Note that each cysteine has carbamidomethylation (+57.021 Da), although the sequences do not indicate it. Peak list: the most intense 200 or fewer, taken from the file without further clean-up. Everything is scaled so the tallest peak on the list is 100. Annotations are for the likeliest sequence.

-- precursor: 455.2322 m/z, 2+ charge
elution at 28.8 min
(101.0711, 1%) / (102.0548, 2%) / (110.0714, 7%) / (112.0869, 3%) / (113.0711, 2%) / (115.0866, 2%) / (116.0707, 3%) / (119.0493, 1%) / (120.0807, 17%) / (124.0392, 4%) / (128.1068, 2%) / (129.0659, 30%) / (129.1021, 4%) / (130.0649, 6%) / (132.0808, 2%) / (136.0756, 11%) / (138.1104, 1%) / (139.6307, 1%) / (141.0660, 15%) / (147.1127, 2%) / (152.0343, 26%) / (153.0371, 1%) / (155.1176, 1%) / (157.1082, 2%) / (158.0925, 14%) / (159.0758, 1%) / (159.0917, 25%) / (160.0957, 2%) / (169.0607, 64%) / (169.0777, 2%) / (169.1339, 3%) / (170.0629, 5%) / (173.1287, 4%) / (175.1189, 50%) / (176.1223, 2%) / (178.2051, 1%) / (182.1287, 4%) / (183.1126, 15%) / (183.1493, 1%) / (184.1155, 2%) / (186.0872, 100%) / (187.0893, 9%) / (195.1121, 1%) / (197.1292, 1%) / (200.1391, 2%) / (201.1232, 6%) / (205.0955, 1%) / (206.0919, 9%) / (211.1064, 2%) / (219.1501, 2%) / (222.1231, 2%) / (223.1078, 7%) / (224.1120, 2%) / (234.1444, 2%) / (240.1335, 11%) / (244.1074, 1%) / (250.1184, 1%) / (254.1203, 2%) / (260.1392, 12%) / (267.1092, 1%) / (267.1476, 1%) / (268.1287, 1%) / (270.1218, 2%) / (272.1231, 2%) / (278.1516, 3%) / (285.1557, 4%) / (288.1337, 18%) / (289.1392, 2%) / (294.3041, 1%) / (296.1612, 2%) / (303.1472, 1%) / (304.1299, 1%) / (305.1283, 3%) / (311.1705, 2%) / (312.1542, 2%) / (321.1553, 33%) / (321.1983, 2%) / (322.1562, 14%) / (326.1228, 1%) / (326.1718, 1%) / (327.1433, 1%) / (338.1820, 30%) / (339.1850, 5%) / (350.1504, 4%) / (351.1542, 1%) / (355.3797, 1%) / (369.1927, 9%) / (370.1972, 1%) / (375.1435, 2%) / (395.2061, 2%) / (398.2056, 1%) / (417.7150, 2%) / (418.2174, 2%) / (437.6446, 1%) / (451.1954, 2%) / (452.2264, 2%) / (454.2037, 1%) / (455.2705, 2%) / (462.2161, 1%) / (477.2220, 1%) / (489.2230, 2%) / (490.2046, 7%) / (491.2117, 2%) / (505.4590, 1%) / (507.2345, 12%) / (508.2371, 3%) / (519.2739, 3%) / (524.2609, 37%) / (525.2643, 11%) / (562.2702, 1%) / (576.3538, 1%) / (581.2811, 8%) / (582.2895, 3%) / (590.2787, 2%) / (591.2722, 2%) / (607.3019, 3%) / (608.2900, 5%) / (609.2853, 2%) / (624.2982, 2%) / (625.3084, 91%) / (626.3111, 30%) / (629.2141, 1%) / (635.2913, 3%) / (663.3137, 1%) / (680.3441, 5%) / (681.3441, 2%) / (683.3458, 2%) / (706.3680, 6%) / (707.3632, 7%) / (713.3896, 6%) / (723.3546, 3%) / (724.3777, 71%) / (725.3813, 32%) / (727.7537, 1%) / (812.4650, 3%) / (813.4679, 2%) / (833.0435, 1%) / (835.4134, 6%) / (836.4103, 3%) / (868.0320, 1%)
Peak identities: 175.1189: y1+; 338.1820: y2+; 524.2609: y3+; 625.3084: y4+; 724.3777: y5+; 186.0872: b2+; 285.1557: b3+; 157.1082: y1-H2O+; 321.1553: y2-NH3+; 507.2345: y3-NH3+; 607.3019: y4-H2O+; 706.3680: y5-H2O+; 835.4134: y6-NH3+; 417.7150: y6-H2O++; 169.0607: b2-NH3+; 267.1476: b3-H2O+; 268.1287: b3-NH3+; 158.0925: a2+; 173.1287: internal-VT-CO; 183.1126: internal-VT-H2O; 201.1232: internal-VT; 260.1392: internal-TW-CO; 270.1218: internal-TW-H2O; 288.1337: internal-TW; 322.1562: internal-WY-CO; 350.1504: internal-WY; 451.1954: internal-TWY; 101.0711: immonium Q; 112.0869: immonium R-NH3; 136.0756: immonium Y; 159.0917: immonium W; 160.0957: immonium W M+1; 170.0629: b2-NH3+ M+1; 176.1223: y1+ M+1; 184.1155: internal-VT-H2O M+1; 187.0893: b2+ M+1; 289.1392: internal-TW M+1; 339.1850: y2+ M+1; 351.1542: internal-WY M+1; 508.2371: y3-NH3+ M+1; 525.2643: y3+ M+1; 626.3111: y4+ M+1; 725.3813: y5+ M+1; 836.4103: y6-NH3+ M+1
Match: GQVTWYR
ID confidence: 0.99
Runners-up: -
Mods: none
Precursor error: -0.7 ppm
Intensity explained: 70%
Order not fixed by the main ion series: G1-Q2

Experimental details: The method of fragmentation was HCD. The sample consists of synthetic peptides.